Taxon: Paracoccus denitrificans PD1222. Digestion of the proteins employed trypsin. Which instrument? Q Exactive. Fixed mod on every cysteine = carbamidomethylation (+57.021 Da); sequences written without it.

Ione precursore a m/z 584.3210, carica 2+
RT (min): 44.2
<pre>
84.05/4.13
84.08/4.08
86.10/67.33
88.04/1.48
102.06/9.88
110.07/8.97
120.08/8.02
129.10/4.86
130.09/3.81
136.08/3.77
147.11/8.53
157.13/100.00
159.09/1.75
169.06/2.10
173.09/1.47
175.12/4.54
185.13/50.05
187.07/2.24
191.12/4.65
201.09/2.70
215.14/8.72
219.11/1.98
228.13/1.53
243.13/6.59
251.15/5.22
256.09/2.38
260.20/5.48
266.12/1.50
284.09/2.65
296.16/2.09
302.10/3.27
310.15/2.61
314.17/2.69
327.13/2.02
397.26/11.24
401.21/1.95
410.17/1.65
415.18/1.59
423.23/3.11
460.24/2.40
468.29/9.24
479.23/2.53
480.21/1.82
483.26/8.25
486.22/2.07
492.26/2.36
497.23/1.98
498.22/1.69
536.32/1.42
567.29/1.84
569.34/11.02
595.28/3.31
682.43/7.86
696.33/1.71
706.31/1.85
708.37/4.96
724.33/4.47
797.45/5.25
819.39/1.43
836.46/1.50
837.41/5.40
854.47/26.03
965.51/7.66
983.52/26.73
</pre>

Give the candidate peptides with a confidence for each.
ALEGDLTAHLK
Reliability: 0.99
Not ruled out: none found

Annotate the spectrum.
147.11 is y1, 260.20 is y2, 397.26 is y3, 468.29 is y4, 569.34 is y5, 682.43 is y6, 797.45 is y7, 854.47 is y8, 983.52 is y9, 492.26 is y9++, 185.13 is b2, 314.17 is b3, 486.22 is b5, 129.10 is y1-H2O, 130.09 is y1-NH3, 836.46 is y8-H2O, 965.51 is y9-H2O, 483.26 is y9-H2O++, 296.16 is b3-H2O, 157.13 is a2, 169.06 is EG-H2O internal, 173.09 is TA internal, 187.07 is EG internal, 215.14 is LT internal, 243.13 is LE internal, 251.15 is HL internal, 284.09 is EGD-H2O internal, 302.10 is EGD internal, 310.15 is TAH internal, 415.18 is LEGD internal, 423.23 is LTAH internal, 84.05 is imm E-H2O, 84.08 is imm K-NH3, 86.10 is imm L/I, 88.04 is imm D, 102.06 is imm E, 110.07 is imm H

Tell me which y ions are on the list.
y1, y2, y3, y4, y5, y6, y7, y8 and y9.

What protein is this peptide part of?
ParB-like partition protein (Pden_0007, A1AXY0), residues 247 to 257.